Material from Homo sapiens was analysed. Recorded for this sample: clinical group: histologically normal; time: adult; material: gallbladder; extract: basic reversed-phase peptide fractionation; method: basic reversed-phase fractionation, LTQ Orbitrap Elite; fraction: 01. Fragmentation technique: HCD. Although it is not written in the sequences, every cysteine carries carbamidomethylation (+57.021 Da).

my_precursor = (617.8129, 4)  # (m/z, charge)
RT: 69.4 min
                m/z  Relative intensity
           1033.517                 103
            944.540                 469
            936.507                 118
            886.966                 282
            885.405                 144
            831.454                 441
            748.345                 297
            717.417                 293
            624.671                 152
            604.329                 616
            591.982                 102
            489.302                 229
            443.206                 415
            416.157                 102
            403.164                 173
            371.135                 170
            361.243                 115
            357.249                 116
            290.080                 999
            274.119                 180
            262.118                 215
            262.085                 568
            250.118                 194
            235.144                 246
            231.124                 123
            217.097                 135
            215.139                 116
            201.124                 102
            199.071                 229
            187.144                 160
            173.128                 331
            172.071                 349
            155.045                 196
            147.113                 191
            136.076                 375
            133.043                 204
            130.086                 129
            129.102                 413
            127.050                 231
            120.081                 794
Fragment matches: 748.345 is y(7), 250.118 is y(7)+++, 885.405 is y(8) +H, 443.206 is y(8)++, 886.966 is y(15)++, 936.507 is y(16)++ +V, 624.671 is y(16)+++, 172.071 is b(2) +GN, 155.045 is b(2)-NH3, 416.157 is b(4)-NH3, 120.081 is immonium F, 136.076 is immonium Y
Potential peptides: {"GNFNYVEFTRILKHGAKDKDD with an M+1 precursor": 0.60, "GNFN(+0.98)YVEFTRILKHGAKDKDD": 0.30}
A deamidated peptide is hard to tell from a heavier isotope of the unmodified one.
Organism: Homo sapiens
Observed mass: 2467.222 Da (M+1 peak)